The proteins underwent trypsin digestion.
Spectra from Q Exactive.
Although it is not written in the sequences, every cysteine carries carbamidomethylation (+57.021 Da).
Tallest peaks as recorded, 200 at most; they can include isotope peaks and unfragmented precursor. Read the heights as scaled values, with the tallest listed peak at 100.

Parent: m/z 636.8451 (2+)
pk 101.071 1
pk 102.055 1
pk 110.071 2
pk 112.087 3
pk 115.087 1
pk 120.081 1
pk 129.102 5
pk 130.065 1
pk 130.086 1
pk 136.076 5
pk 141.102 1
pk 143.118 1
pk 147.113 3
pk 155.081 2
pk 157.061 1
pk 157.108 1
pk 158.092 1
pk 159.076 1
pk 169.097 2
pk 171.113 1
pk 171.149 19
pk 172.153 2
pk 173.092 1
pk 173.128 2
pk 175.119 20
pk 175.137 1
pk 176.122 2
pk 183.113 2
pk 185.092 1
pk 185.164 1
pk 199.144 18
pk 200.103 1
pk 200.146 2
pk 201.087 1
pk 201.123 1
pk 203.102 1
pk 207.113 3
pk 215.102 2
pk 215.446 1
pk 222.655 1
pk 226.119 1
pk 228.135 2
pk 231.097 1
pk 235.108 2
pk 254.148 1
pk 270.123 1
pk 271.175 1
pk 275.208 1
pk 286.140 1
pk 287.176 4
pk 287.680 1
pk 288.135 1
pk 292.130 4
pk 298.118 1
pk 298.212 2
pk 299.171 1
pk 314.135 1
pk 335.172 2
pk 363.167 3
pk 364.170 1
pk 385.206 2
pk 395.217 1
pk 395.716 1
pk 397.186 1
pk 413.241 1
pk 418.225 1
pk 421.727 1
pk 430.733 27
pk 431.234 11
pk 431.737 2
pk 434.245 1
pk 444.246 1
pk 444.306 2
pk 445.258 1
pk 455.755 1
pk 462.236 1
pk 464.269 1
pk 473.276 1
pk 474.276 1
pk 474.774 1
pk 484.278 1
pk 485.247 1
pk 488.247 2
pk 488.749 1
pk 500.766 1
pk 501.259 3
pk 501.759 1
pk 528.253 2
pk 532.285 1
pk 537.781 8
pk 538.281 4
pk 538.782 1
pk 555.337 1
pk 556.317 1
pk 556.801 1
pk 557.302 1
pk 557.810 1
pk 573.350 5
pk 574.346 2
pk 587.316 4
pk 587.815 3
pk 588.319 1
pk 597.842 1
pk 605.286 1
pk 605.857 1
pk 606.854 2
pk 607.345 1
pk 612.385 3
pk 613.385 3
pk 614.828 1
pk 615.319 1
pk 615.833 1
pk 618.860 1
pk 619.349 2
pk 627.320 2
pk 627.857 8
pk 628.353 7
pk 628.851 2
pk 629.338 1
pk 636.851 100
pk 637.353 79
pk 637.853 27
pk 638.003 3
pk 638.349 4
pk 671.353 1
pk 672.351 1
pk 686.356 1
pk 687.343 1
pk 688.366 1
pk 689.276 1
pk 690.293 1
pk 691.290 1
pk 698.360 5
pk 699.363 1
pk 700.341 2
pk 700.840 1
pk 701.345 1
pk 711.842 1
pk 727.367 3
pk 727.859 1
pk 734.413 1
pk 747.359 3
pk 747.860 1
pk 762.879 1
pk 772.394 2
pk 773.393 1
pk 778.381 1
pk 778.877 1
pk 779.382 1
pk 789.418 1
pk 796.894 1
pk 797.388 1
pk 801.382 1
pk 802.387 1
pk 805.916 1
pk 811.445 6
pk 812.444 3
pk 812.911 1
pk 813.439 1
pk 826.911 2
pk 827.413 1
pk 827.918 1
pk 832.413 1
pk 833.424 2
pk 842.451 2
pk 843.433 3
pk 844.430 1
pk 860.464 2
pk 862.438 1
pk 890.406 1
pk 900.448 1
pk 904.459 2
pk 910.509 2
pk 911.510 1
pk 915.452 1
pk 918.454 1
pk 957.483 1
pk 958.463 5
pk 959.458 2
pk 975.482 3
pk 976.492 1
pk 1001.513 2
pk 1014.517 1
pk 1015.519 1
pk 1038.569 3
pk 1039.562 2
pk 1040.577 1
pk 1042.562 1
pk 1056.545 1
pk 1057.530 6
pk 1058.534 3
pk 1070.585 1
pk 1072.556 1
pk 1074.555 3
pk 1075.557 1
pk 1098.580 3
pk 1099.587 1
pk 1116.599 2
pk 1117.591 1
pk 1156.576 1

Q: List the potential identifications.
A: VVVDATDELRR
Match confidence: 0.90
Other candidates: none

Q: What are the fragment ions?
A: 636.851 [precursor(2+)], 637.353 [precursor(2+) M+1], 637.853 [precursor(2+) M+2], 430.733 [y7(2+)], 175.119 [y1], 171.149 [a2], 199.144 [b2], 431.234 [y7(2+) M+1], 537.781 [y9(2+)], 1057.530 [y9-NH3], 573.350 [y4], 958.463 [y8-NH3], 538.281 [y9(2+) M+1], 638.349 [precursor(2+) M+3], 587.316 [y10(2+)], 587.815 [y10(2+) M+1], 1098.580 [b10], 1074.555 [y9], 112.087 [R-NH3 immonium], 843.433 [y7-NH3], 1058.534 [y9-NH3 M+1], 975.482 [y8], 385.206 [int. VVDA], 700.341 [b7], 172.153 [a2 M+1], 155.081 [int. AT-H2O], 431.737 [y7(2+) M+2], 860.464 [y7], 772.394 [y6-NH3], 298.212 [b3], 488.247 [y8(2+)], 842.451 [y7-H2O], 959.458 [y8-NH3 M+1], 200.146 [b2 M+1], 176.122 [y1 M+1], 444.306 [y3], 215.102 [int. VD], 701.345 [b7 M+1], 789.418 [y6], 1099.587 [b10 M+1], 1056.545 [y9-H2O], 413.241 [b4], 688.366 [y5], 286.140 [int. VDA], 157.108 [y1-H2O], 976.492 [y8 M+1], 538.782 [y9(2+) M+2], 556.317 [y4-NH3], 1075.557 [y9 M+1], 671.353 [y5-NH3], 844.430 [y7-NH3 M+1], 588.319 [y10(2+) M+2], 395.217 [y6(2+)], 173.092 [int. AT], 421.727 [y7-H2O(2+)], 488.749 [y8(2+) M+1], 957.483 [y8-H2O], 672.351 [y5-NH3 M+1], 1070.585 [a10], 555.337 [y4-H2O], 773.393 [y6-NH3 M+1], 102.055 [E immonium], 158.092 [y1-NH3], 484.278 [b5], 395.716 [y6(2+) M+1]
Likely co-fragmented peptide: YAGAVLAVTHDR, charge 2, m/z 636.84; its peaks: 235.108 [b2], 292.130 [b3], 363.167 [b4], 462.236 [b5], 528.253 [y4], 627.320 [y5], 698.360 [y6], 811.445 [y7], 910.509 [y8], 1038.569 [y10]